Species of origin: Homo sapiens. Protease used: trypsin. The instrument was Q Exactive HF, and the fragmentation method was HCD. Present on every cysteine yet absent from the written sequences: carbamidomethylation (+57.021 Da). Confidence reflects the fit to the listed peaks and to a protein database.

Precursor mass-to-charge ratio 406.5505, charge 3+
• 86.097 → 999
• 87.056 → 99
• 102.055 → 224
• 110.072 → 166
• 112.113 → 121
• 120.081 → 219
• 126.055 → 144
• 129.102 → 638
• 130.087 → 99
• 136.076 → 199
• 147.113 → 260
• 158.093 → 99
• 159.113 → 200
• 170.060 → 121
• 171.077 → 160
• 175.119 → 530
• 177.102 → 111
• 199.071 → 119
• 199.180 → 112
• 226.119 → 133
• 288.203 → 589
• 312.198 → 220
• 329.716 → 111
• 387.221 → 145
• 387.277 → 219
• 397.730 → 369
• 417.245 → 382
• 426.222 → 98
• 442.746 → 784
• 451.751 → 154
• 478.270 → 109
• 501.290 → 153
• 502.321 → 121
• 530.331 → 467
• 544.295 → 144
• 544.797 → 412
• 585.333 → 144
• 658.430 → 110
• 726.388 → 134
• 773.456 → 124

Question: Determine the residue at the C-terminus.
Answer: R, that is, arginine.

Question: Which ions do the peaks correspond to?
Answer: 86.10 (immonium L/I); 102.06 (a1); 158.09 (y1-17); 175.12 (y1); 199.07 (b2-18); 288.20 (y2); 329.72 (y5^2+); 417.25 (y3); 442.75 (y7-18^2+); 451.75 (y7^2+); 501.29 (y8^2+); 530.33 (y4); 544.80 (y9^2+); 658.43 (y5); 773.46 (y6)

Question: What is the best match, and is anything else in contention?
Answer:
1. ESVEDKLELR: near certain, 99%

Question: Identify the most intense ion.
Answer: m/z 86.097 is due to immonium L/I, that is, the immonium ion of leucine or isoleucine.

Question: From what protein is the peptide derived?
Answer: THO complex subunit 7 (THOC7, Q6I9Y2), residues 154 to 163.

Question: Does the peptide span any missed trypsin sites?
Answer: n = 1; after K6.

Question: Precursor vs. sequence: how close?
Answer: Theoretical m/z 406.5506; mass error -0.2 ppm.